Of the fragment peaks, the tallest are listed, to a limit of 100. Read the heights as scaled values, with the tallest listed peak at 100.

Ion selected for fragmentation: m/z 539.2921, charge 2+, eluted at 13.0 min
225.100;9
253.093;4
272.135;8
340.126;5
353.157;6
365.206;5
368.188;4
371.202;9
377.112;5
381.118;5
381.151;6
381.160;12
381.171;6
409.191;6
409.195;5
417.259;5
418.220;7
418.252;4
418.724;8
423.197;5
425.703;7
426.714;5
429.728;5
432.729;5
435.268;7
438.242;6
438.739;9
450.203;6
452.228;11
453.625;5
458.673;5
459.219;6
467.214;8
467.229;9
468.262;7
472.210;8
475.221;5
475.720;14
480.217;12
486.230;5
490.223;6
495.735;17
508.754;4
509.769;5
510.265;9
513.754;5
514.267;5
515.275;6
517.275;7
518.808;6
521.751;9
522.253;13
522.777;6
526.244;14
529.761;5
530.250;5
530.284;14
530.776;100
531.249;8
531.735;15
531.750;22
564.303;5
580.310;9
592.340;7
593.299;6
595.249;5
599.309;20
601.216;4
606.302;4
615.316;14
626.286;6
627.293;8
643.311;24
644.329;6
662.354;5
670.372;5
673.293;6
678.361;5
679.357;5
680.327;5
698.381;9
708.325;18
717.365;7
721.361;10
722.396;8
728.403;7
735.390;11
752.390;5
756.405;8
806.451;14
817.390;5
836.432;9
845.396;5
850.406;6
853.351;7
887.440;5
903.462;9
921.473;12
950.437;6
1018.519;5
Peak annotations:
| m/z | ion |
|---|---|
| 272.135 | b2 |
| 417.259 | y3-H2O |
| 418.252 | y3-NH3 |
| 435.268 | y3 |
| 452.228 | b7(2+) |
| 514.267 | b4 |
| 530.284 | precursor-H2O(2+) |
| 530.776 | precursor-NH3(2+) |
| 564.303 | y4 |
| 615.316 | a5 |
| 626.286 | b5-NH3 |
| 643.311 | b5 |
| 678.361 | y5 |
| 728.403 | a6 |
| 756.405 | b6 |
| 806.451 | y6 |
| 903.462 | b7 |
| 921.473 | y7 |
Putative IDs: {"RDKNELFR": "99%"}
Mods: none
Chemical formula: C46H76N16O14
Theoretical neutral mass: 1076.5727 Da
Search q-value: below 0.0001
Precursor neutral mass: 1076.570 Da
Stretches of unproven order: none

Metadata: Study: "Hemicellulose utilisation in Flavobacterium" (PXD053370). Origin (species): Flavobacterium sp. F52. Conditions of this sample: strain: DSM2064 (UW101); material: whole cells; medium: minimal A medium with xyloglucan. For digestion, trypsin was used. Instrument used: Orbitrap Fusion.